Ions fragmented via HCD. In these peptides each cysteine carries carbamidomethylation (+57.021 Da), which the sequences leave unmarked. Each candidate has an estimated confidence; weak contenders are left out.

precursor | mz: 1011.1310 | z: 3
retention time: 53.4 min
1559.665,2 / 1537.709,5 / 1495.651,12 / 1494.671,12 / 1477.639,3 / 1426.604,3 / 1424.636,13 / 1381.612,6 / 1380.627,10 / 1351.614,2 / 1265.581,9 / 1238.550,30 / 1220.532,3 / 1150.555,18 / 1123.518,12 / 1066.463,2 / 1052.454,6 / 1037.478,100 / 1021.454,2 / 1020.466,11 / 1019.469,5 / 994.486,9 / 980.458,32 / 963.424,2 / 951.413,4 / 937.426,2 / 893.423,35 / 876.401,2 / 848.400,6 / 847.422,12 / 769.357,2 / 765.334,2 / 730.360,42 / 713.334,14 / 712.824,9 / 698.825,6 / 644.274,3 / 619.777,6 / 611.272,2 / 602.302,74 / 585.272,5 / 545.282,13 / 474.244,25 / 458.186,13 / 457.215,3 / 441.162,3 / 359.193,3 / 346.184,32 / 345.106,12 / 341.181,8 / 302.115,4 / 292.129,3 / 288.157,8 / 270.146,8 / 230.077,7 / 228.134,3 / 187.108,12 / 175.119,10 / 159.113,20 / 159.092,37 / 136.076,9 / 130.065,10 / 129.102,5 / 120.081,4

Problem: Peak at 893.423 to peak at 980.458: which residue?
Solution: The peaks are 87.035 apart, matching serine (S) with residue mass 87.032.

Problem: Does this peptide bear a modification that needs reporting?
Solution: No, there is none to report.

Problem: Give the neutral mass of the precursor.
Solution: A neutral mass of 3030.371 Da follows from (m/z − 1.00728) × 3.

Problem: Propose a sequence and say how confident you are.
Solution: SVTASSDKAFEDWLNDDLGSYQGAQGNR
Conf.: secure

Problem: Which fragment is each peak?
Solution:
* 175.12 = y1
* 346.18 = y3
* 474.24 = y4
* 545.28 = y5
* 602.30 = y6
* 730.36 = y7
* 893.42 = y8
* 980.46 = y9
* 1037.48 = y10
* 1150.56 = y11
* 1265.58 = y12
* 1380.63 = y13
* 1494.67 = y14
* 1019.47 = y18^2
* 187.11 = b2
* 288.16 = b3
* 359.19 = b4
* 847.42 = b9
* 994.49 = b10
* 1123.52 = b11
* 1238.55 = b12
* 619.78 = b12^2
* 1424.64 = b13
* 712.82 = b13^2
* 1537.71 = b14
* 769.36 = b14^2
* 457.22 = y4-NH3
* 585.27 = y6-NH3
* 713.33 = y7-NH3
* 876.40 = y8-NH3
* 963.42 = y9-NH3
* 1020.47 = y10-NH3
* 1477.64 = y14-NH3
* 270.15 = b3-H2O
* 341.18 = b4-H2O
* 1220.53 = b12-H2O
* 611.27 = b12-NH3^2
* 159.11 = a2
* 228.13 = int(LN)
* 230.08 = int(ND)
* 292.13 = int(YQ)
* 302.12 = int(DW)
* 345.11 = int(NDD)
* 458.19 = int(LNDD)
* 120.08 = immonium F
* 136.08 = immonium Y
* 159.09 = immonium W

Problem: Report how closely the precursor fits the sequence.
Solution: From the calculated m/z, 1011.1270, an error of +4.0 ppm follows.

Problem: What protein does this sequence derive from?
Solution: ADP-ribosylation factor GTPase-activating protein 1 (ARFGAP1, Q8N6T3), residues 155 to 182.

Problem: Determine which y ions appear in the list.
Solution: y1, y3, y4, y5, y6, y7, y8, y9, y10, y11, y12, y13, y14 and y18.